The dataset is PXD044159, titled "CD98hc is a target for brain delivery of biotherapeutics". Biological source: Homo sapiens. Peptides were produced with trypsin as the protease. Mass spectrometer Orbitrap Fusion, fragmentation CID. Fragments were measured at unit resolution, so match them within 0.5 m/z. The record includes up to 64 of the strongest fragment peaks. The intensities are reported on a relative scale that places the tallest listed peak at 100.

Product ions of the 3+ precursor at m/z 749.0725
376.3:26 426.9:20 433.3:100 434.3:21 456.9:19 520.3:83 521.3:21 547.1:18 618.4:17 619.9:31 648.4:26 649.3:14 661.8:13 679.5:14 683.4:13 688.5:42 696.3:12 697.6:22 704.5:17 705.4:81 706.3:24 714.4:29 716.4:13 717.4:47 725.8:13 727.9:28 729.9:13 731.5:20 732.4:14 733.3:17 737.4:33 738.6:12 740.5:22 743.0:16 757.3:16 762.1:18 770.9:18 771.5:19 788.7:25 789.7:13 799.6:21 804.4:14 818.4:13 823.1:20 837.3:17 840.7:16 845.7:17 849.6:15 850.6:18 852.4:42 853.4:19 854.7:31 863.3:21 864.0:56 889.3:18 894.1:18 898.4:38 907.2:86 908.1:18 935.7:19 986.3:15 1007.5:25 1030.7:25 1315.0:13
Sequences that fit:
#1 VHLSTGELGIIDSAFGQSGK(tmt) | high
Theoretical neutral mass: 2244.1953 Da
Error: +0.2 ppm
Bonds covered: 10 of 19
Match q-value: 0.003
Organism: Homo sapiens
Measured neutral mass: 2244.196 Da
Order taken from the database: V1-T5, G6-I10, I11-D12
Peak identities:
376.3,y1
426.9,y6++
433.3,y2
434.3,y2 M+1
520.3,y3
521.3,y3 M+1
618.4,b12++
619.9,y10++
648.4,y4
649.3,y4 M+1
661.8,b13++
688.5,b14-H2O++
697.6,b14++
705.4,y5
770.9,b15++
799.6,b16++
852.4,y6
853.4,y6 M+1
854.7,y15++
863.3,b17++
907.2,b18++
935.7,b19++
1007.5,b10